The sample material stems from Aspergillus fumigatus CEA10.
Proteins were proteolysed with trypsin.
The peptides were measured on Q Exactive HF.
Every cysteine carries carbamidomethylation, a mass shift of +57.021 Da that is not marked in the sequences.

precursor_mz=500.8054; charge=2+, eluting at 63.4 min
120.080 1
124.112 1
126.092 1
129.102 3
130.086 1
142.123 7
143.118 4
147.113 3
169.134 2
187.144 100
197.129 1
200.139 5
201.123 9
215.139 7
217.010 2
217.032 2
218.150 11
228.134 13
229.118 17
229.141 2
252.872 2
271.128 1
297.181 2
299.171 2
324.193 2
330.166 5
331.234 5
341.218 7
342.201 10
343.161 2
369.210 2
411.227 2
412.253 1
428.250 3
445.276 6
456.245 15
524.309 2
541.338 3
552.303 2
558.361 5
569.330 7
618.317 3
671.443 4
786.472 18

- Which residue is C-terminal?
  Lysine (K).

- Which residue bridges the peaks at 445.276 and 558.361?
  The residue mass of leucine or isoleucine (L/I) is 113.084, which matches the gap of 113.085.

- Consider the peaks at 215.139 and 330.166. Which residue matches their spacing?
  The residue matching the gap of 115.027 is aspartate (D), residue mass 115.027.

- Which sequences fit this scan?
  1) TIDLLNIAK [high, 99%]

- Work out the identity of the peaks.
  y(1)-H2O at 129.102, y(1)-NH3 at 130.086, y(1) at 147.113, a(2) at 187.144, b(2)-H2O at 197.129, y(2)-H2O at 200.139, y(2)-NH3 at 201.123, b(2) at 215.139, y(2) at 218.150, internal LN at 228.134, internal ID at 229.118, internal NIA at 299.171, b(3) at 330.166, y(3) at 331.234, internal LLN at 341.218, internal IDL at 342.201, internal LNIA at 412.253, y(4)-NH3 at 428.250, y(4) at 445.276, internal DLLN at 456.245, y(5)-NH3 at 541.338, y(5) at 558.361, y(6) at 671.443, y(7) at 786.472

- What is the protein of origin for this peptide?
  Pyruvate carboxylase (KXV57_001557, A0A8H4IDC9), residues 600 to 608.

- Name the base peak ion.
  The peak at m/z 187.144 comes from a(2), that is, the first 2 residues (TI), charge 1+, minus CO.

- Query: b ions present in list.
  b2 and b3.

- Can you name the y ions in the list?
  y1, y2, y3, y4, y5, y6 and y7.